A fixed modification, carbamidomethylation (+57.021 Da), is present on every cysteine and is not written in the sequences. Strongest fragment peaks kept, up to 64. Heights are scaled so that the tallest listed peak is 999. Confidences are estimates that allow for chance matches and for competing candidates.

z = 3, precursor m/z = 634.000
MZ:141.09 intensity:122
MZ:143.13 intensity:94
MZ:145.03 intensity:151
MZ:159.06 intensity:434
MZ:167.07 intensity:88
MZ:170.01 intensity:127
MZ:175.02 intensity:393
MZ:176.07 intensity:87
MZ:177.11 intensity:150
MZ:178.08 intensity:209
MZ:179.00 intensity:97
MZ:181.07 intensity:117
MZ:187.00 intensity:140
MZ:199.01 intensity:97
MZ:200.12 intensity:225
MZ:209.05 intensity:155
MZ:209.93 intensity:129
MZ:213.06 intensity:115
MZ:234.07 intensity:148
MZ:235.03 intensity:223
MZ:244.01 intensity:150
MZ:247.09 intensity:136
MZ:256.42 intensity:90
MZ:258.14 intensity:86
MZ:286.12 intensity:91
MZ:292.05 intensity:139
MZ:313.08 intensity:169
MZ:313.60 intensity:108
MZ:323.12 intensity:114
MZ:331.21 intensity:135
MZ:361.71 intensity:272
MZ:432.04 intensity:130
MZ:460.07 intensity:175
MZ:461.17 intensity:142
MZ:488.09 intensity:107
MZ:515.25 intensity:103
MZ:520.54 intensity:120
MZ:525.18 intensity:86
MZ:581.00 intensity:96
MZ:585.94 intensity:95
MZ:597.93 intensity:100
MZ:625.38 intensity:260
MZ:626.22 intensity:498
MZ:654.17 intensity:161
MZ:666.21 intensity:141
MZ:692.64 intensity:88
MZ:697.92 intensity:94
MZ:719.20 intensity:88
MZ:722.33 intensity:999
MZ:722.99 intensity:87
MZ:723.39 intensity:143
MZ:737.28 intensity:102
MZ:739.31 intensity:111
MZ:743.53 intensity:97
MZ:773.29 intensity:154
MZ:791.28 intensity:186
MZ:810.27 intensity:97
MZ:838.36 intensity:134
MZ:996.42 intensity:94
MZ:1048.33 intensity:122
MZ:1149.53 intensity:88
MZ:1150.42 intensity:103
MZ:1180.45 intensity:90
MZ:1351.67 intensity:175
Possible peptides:
1. QVLHADSGPCLPHLLSR (0.90)
Molecular formula: C82H134N26O24S; Calculated monoisotopic mass: 1898.9785 Da; Cleavages seen: 6 of 16; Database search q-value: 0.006; Observed mass: 1898.978 Da
Annotation: y1 (175.02), a2 (200.12), y2-H2O (244.01), a3 or y5(2+) (313.08), b3-H2O (323.12), y6(2+) (361.71), y4 (488.09), y5 (625.38), b13-H2O(2+) (697.92), y6 (722.33), y10 (1149.53), y12 (1351.67)

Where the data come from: Enzyme: trypsin. These are HCD spectra. Fragments were measured at unit resolution, so match them within 0.5 m/z.